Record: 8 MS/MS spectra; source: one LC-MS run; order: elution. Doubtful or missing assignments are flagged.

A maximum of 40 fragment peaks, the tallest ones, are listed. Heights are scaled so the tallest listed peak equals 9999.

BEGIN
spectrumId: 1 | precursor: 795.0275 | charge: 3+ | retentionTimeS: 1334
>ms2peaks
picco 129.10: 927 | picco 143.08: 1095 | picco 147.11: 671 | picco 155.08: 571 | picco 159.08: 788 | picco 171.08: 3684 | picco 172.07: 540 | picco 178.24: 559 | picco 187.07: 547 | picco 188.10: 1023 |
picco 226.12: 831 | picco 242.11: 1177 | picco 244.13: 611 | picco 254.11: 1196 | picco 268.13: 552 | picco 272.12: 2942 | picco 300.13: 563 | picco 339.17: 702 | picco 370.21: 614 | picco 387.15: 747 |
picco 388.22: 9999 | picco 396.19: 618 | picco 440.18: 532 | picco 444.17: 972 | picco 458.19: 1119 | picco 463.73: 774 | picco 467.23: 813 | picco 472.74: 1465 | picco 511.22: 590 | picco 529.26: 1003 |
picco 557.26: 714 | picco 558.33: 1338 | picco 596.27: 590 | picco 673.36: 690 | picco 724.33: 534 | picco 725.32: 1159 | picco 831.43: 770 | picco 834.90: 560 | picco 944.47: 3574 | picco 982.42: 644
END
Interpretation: GEP[Oxidation]GTP[Oxidation]GSP[Oxidation]GPAGASGNP[Oxidation]GTDGIP[Oxidation]GAK
Probability: 0.35
Matched peaks: 129.10: y1-H2O; 143.08: int P[Oxidation]G-CO; 147.11: y1; 155.08: int GP; 159.08: a2; 171.08: int P[Oxidation]G; 172.07: int GN; 187.07: b2; 226.12: int GPA; 242.11: int P[Oxidation]GA; 268.13: int P[Oxidation]GP; 272.12: a3; 339.17: int P[Oxidation]GPA; 370.21: y4-H2O; 387.15: int P[Oxidation]GTD; 388.22: y4; 396.19: int P[Oxidation]GPAG; 440.18: b5-H2O; 444.17: int P[Oxidation]GTDG; 458.19: b5; 463.73: y10-H2O^2; 467.23: int P[Oxidation]GPAGA; 472.74: y10^2; 557.26: int P[Oxidation]GTDGI; 558.33: y6; 673.36: y7; 831.43: y9; 834.90: y19^2; 944.47: y10; 982.42: b11

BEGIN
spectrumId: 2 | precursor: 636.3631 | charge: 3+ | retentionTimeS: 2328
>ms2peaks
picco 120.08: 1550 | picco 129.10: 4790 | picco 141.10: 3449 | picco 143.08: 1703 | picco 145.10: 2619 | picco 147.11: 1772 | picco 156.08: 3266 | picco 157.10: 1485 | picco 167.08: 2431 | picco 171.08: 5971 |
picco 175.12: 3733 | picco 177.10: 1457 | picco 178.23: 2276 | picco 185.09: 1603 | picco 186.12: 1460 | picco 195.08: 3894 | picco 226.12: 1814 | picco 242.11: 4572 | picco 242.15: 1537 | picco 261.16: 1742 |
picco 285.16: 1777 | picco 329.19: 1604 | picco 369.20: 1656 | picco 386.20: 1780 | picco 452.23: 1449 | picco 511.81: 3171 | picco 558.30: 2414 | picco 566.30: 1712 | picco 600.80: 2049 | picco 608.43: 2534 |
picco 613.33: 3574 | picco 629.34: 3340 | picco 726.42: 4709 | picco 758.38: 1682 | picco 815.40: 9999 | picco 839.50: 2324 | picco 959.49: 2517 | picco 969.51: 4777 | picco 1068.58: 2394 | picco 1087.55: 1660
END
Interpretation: [Carbamidomethyl]-KGLEQLLVGGSHLKENK
Probability: 0.25
Other contenders: K[Carbamidomethyl]GLEQLLVGGSHLKENK (confidence 0.05)
Same sequence; the site is what is uncertain.
Matched peaks (best match): 129.10: y1-H2O; 147.11: y1; 186.12: b1; 226.12: b2-NH3; 261.16: y2; 613.33: b5; 726.42: b6; 839.50: b7; 969.51: y9; 1068.58: y10

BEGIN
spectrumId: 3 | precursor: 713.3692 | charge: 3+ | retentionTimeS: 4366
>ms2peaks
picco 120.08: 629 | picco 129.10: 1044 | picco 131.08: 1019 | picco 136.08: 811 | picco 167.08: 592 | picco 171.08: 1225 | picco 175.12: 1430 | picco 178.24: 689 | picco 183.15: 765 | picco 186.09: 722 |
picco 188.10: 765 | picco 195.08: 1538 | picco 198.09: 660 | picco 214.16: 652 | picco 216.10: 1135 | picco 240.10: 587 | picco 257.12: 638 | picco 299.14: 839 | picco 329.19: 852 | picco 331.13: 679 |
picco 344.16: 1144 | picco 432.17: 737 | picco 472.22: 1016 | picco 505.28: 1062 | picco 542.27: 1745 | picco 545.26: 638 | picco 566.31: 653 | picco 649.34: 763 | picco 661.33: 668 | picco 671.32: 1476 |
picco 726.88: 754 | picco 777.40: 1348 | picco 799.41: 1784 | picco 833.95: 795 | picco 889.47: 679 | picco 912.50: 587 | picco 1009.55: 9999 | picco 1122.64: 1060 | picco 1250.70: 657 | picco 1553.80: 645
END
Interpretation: [Carbamidomethyl]-TGQQLTSDQLPIKEGYFR
Probability: 0.70
Matched peaks: 120.08: immonium F; 131.08: a1; 136.08: immonium Y; 175.12: y1; 186.09: int GQ; 188.10: a2; 198.09: b2-H2O; 216.10: b2; 257.12: int QQ; 331.13: int SDQ; 344.16: b3; 432.17: int TSDQ; 472.22: b4; 505.28: y8^2; 542.27: y4; 671.32: y5; 726.88: y12^2; 777.40: y13^2; 799.41: y6; 833.95: y14^2; 889.47: y15-NH3^2; 912.50: y7; 1009.55: y8; 1122.64: y9; 1250.70: y10; 1553.80: y13

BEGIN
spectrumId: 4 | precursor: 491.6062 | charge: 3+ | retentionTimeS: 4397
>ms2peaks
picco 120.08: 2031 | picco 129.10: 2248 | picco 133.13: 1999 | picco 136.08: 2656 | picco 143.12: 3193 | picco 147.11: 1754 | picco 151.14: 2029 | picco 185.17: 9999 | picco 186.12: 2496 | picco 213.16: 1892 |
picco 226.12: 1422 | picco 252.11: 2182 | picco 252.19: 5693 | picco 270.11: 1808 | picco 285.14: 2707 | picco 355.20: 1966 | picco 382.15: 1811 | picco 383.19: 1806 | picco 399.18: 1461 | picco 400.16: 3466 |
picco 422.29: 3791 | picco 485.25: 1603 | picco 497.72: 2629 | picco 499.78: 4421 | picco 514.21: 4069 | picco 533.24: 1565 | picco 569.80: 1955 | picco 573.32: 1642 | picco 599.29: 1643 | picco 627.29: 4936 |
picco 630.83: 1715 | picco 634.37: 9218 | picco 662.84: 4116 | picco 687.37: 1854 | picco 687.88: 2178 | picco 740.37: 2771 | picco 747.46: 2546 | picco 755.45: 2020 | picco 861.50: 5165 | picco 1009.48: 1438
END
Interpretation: VLDFHNLPDGITK[Label:2H(4)]
Probability: 0.99
Calculated mass: 1471.7973 Da
Protein: Collagen alpha-1(V) chain (COL5A1, P20908)
Matched peaks: 120.08: immonium F; 133.13: y1-H2O; 151.14: y1; 185.17: a2; 213.16: b2; 252.11: int HN; 252.19: y2; 270.11: int PDG; 285.14: int FH; 383.19: int LPDG; 399.18: int FHN; 400.16: int DFH; 422.29: y4; 499.78: y9^2; 514.21: int DFHN; 573.32: y10^2; 630.83: y11^2; 634.37: y6; 687.37: y12^2; 687.88: y12^2 M+1; 747.46: y7; 861.50: y8

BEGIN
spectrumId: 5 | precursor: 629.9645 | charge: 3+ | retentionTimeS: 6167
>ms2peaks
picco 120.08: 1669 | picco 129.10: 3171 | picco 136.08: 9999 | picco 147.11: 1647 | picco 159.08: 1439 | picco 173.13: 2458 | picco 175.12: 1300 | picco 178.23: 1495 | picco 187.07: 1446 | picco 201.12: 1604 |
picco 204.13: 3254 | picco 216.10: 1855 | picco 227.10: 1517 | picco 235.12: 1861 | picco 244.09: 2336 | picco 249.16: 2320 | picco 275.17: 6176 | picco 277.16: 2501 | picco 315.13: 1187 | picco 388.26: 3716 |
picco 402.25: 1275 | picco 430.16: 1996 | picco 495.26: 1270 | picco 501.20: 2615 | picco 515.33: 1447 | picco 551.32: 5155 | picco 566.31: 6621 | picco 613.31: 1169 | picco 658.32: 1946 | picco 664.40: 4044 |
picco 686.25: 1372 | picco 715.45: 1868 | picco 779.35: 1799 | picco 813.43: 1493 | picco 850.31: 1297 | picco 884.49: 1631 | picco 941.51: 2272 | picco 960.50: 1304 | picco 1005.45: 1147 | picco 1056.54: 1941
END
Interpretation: [Carbamidomethyl]-GEADAMSLDGGYLYIAGK
Probability: 0.70
Matched peaks: 129.10: y1-H2O; 136.08: immonium Y; 147.11: y1; 159.08: int AD-CO; 173.13: int SL-CO; 187.07: int AD; 201.12: int SL; 204.13: y2; 216.10: a2; 244.09: b2; 249.16: int YL-CO; 275.17: y3; 277.16: int YL; 315.13: b3; 388.26: y4; 430.16: b4; 501.20: b5; 551.32: y5; 664.40: y6; 884.49: y8; 941.51: y9; 1056.54: y10

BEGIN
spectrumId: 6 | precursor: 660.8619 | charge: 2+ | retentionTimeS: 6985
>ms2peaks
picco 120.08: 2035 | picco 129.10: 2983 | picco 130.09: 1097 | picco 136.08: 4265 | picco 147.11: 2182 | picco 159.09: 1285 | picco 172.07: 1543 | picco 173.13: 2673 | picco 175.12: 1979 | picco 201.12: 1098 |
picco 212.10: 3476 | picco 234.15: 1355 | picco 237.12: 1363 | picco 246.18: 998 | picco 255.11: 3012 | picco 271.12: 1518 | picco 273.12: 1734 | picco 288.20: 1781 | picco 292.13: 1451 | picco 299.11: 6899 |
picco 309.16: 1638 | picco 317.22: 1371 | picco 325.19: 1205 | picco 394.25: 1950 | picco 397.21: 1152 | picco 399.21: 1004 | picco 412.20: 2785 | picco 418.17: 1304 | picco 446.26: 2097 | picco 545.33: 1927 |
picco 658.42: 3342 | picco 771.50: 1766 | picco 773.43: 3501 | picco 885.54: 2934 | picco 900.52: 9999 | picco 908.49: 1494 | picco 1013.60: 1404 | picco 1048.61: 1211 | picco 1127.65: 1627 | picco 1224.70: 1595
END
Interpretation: [Carbamyl]-GATYNVIVEALK
Probability: 0.35
Matched peaks: 129.10: y1-H2O; 130.09: y1-NH3; 136.08: immonium Y; 147.11: y1; 172.07: b2; 255.11: b3-H2O; 273.12: b3; 418.17: b4-H2O; 771.50: y7; 885.54: y8; 1048.61: y9

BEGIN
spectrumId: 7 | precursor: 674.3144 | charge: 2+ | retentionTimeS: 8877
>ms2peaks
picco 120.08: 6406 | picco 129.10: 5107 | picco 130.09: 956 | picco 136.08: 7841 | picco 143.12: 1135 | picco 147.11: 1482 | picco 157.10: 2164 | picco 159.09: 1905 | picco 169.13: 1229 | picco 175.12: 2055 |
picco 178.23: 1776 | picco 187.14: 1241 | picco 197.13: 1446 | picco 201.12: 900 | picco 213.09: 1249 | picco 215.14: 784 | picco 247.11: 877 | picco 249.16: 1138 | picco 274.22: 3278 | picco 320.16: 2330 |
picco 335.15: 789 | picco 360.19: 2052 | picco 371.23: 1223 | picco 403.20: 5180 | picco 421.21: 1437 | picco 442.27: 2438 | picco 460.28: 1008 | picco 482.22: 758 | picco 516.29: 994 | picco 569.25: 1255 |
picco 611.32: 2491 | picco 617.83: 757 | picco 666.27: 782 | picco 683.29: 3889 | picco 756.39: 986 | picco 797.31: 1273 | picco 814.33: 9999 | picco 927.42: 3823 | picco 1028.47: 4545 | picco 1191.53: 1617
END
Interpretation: [Carbamyl]-LYTIMNSFC[Carbamidomethyl]R
Probability: 0.90
Calculated mass: 1346.6111 Da
Protein: Cytokine-like protein 1 (CYTL1, Q9NRR1)
Matched peaks: 120.08: immonium F; 129.10: a1; 136.08: immonium Y; 157.10: b1; 175.12: y1; 187.14: int TI-CO; 197.13: int TI-H2O; 215.14: int TI; 320.16: b2; 335.15: y2; 403.20: b3-H2O; 421.21: b3; 482.22: y3; 516.29: b4-H2O; 569.25: y4; 666.27: y5-NH3; 683.29: y5; 797.31: y6-NH3; 814.33: y6; 927.42: y7; 1028.47: y8; 1191.53: y9

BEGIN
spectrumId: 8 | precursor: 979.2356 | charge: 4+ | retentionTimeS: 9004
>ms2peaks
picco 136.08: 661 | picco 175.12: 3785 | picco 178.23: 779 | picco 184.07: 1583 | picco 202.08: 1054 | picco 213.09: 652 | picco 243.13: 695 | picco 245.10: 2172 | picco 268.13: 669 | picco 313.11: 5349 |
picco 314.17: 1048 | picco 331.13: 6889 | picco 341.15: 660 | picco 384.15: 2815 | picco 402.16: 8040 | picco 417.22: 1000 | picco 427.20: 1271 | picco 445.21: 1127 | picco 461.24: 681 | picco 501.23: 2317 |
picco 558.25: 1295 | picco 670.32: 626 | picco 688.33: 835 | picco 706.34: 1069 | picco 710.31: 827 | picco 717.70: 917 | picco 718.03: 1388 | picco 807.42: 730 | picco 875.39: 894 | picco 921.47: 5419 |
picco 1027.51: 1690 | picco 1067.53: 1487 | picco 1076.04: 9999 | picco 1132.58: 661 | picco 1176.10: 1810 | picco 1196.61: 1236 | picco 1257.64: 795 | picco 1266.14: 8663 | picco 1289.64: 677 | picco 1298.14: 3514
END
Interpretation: [Carbamyl]-GTEAVGSTFLEAIPM[Oxidation]SLPPDVEFNRPFLC[Carbamidomethyl]ILYDR
Probability: 0.25
Other contenders: [Carbamyl]-GTEAVGSTFLEAIP[Oxidation]MSLPPDVEFNRPFLC[Carbamidomethyl]ILYDR (confidence 0.15)
Same sequence; the site is what is uncertain.
Matched peaks (best match): 136.08: immonium Y; 175.12: y1; 184.07: b2-H2O; 202.08: b2; 213.09: int PD; 243.13: int LE; 245.10: int PM[Oxidation]; 313.11: b3-H2O; 314.17: int LEA; 331.13: b3; 384.15: b4-H2O; 402.16: b4; 445.21: int IPM[Oxidation]S; 461.24: int FLEA; 501.23: b5; 558.25: b6; 717.70: y17^3; 718.03: y17^3 M+1; 807.42: y12^2; 875.39: b9-H2O; 921.47: y14^2; 1027.51: y16^2; 1067.53: y17-NH3^2; 1076.04: y17^2; 1132.58: y18^2; 1176.10: y19^2; 1196.61: y9; 1266.14: y21-CH4SO^2; 1298.14: y21^2

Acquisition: Sample from Homo sapiens. Sample details: material: nucleus pulposus; clinical group: adolescent idiopathic scoliosis (young, non-degenerated); treatment: ex vivo explant culture with heavy arginine and lysine in hypoxia (1% oxygen); time: 7 days; medium: arginine- and lysine-free alpha-MEM with 10% dialysed FBS, Arg6 and Lys4. Enzyme: trypsin. Measured on Orbitrap Fusion Lumos (HCD).